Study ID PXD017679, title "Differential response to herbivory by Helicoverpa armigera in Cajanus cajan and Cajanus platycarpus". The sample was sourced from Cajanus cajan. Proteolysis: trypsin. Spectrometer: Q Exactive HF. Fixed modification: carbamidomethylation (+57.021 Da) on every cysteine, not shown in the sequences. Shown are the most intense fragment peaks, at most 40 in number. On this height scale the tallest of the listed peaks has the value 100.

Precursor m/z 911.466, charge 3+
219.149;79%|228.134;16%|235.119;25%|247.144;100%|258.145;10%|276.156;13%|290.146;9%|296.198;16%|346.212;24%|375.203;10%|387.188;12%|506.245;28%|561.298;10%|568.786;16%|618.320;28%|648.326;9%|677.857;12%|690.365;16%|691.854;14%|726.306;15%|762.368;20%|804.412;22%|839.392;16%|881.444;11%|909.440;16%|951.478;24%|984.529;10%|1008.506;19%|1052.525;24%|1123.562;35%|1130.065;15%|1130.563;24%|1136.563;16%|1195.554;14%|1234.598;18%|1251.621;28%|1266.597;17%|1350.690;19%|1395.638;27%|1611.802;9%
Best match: VFVQPHYLHNFVQATFNALTEEK
Est. probability: 0.99
Modifications: none | Chemical formula: C128H186N32O35 | Calculated mass: 2731.3758 Da | Species: Cajanus cajan | Order not shown by the fragments: V1-F2, P5-L8, A18-L19, T20-E21, E22-K23
Peak annotations:
y2 +EK 276.156
y4 +TE 506.245
y6 +AL 690.365
y7 +N 804.412
y8 +F 951.478
y9 +T 1052.525
y10 +A 1123.562
y11 +Q 1251.621
y12 +V 1350.690
y14 +NF 1611.802
y19²⁺ 1130.065
b2 +VF 247.144
b3 +V 346.212
b8 984.529
b9²⁺ +H 561.298
b10²⁺ +N 618.320
b11²⁺ +F 691.854
y2-H2O 258.145
y3-H2O 387.188
y11-NH3 1234.598
a2 219.149
internal VQ 228.134
internal PH 235.119
internal FVQ 375.203
internal PHYLH 648.326
internal PHYLHN 762.368
y19²⁺ iso1 1130.563